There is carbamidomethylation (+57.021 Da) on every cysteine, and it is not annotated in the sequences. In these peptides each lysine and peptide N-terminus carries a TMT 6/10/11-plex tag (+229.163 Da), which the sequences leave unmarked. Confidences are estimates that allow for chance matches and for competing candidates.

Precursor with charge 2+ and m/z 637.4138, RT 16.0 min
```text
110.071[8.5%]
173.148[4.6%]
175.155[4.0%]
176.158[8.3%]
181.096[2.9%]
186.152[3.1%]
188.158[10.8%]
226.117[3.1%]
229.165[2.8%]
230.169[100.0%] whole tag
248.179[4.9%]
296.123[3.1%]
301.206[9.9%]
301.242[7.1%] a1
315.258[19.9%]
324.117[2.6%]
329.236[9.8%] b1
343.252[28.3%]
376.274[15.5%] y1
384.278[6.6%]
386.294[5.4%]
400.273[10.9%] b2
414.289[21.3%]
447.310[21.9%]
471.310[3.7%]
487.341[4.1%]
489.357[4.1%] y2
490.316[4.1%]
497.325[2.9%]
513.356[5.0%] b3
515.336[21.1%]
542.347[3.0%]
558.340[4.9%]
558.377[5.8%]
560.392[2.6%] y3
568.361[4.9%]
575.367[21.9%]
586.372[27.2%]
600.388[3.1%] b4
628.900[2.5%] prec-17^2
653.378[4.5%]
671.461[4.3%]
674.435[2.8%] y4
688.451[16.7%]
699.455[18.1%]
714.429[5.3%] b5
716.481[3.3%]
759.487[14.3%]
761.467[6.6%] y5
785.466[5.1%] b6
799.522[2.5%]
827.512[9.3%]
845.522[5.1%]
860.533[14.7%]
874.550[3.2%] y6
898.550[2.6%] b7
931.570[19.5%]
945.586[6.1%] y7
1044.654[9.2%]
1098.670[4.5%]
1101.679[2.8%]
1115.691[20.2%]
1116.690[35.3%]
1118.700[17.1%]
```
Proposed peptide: VAISNAIK (very likely, 90%)
Modifications: only the fixed ones
Mass error: -3.2 ppm
Bonds covered: 7 of 7
Measured neutral mass: 1272.813 Da

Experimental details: They suggest casein labelled with tandem mass tags (TMT) and measured in four runs, possibly as a method or standard test. Digestion of the proteins employed trypsin. The fragments were produced by HCD.